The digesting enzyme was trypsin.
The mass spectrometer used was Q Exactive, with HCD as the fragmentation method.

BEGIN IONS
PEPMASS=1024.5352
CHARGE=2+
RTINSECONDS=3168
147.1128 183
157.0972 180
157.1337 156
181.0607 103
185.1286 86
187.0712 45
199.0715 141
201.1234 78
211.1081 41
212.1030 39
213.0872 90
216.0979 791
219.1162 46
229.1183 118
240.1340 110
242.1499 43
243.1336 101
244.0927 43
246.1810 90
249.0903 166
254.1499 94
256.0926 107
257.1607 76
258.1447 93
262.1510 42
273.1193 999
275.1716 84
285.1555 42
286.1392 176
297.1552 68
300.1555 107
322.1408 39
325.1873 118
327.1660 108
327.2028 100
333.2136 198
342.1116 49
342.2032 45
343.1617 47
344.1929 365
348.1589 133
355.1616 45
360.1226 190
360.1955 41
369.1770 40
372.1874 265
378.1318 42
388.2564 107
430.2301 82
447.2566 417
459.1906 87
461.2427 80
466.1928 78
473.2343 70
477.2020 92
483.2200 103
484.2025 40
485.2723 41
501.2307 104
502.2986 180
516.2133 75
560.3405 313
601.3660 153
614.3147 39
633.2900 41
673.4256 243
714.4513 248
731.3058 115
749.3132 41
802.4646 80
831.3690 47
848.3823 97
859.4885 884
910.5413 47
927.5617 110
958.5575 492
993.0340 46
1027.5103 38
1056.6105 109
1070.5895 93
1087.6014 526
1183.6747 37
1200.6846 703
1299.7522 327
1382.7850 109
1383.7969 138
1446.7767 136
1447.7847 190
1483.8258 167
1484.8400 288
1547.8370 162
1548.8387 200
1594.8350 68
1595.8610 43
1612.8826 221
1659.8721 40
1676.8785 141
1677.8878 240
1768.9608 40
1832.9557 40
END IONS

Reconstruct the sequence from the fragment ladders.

Taking the precursor at m/z 1024.5352 with its charge of 2+, we get a neutral mass of 2047.056 Da.

Here is the y series, read from the C-terminus and starting from water plus a proton (19.018):
y1 147.1128: +128.0950 = K
y2 246.1810: +99.0682 = V
y3 333.2136: +87.0326 = S
y4 447.2566: +114.0430 = N
y5 560.3405: +113.0839 = L/I
y6 673.4256: +113.0851 = L/I
y7 802.4646: +129.0390 = E
y8 859.4885: +57.0239 = G
y9 958.5575: +99.0690 = V
y10 1087.6014: +129.0439 = E
y11 1200.6846: +113.0832 = L/I
y12 1299.7522: +99.0676 = V
y13 1446.7767: +147.0245 = M(+15.99)
y14 1547.8370: +101.0603 = T
y15 1676.8785: +129.0415 = E
y17 1832.9557: +156.0772 = possibly G + V (order not shown)
Beyond the last y ion, up to the whole peptide (MH+): 215.11 = possibly K + S, or N + T, or Q + S (order not shown)

The b series is read from the N-terminus and starts from a proton (1.007):
b2 216.0979: +215.0906 = possibly N + T, or Q + S (order not shown)
b3 273.1193: +57.0214 = G
b4 372.1874: +99.0681 = V
b5 501.2307: +129.0433 = E
b7 749.3132: +248.0825 = possibly M(+15.99) + T (order not shown)
b8 848.3823: +99.0691 = V

These singly charged ions give only part of the sequence: <gap 215.0906>GVETM(+15.99)VLEVGELLNSVK. Each L may be isoleucine.

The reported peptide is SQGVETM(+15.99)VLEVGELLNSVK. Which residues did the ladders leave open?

- SQ: calculated 215.091, observed 215.0906
The peptide's calculated mass is 2047.051 Da.

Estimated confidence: 0.99
Annotation: 147.1128: y1, 246.1810: y2, 333.2136: y3, 447.2566: y4, 560.3405: y5, 673.4256: y6, 802.4646: y7, 859.4885: y8, 958.5575: y9, 1087.6014: y10, 1200.6846: y11, 1299.7522: y12, 1446.7767: y13, 1547.8370: y14, 1676.8785: y15, 1832.9557: y17, 216.0979: b2, 273.1193: b3, 372.1874: b4, 501.2307: b5, 749.3132: b7, 848.3823: b8, 430.2301: y4-NH3, 1382.7850: y13-CH4SO, 1612.8826: y15-CH4SO, 1768.9608: y17-CH4SO, 199.0715: b2-NH3, 256.0926: b3-NH3, 355.1616: b4-NH3, 483.2200: b5-H2O, 484.2025: b5-NH3, 731.3058: b7-H2O, 344.1929: a4, 473.2343: a5, 157.0972: internal-GV, 187.0712: internal-GE, 201.1234: internal-VE-CO, 211.1081: internal-VE-H2O, 229.1183: internal-VE, 243.1336: internal-LE, 249.0903: internal-TM(+15.99), 285.1555: internal-QGV, 286.1392: internal-GVE, 300.1555: internal-GEL, 342.2032: internal-VLE, 348.1589: internal-TM(+15.99)V, 360.1226: internal-ETM(+15.99)-H2O, 360.1955: internal-M(+15.99)VL, 378.1318: internal-ETM(+15.99), 461.2427: internal-TM(+15.99)VL, 477.2020: internal-VETM(+15.99), 1383.7969: y13-CH4SO iso1, 1447.7847: y13 iso1, 1548.8387: y14 iso1, 1677.8878: y15 iso1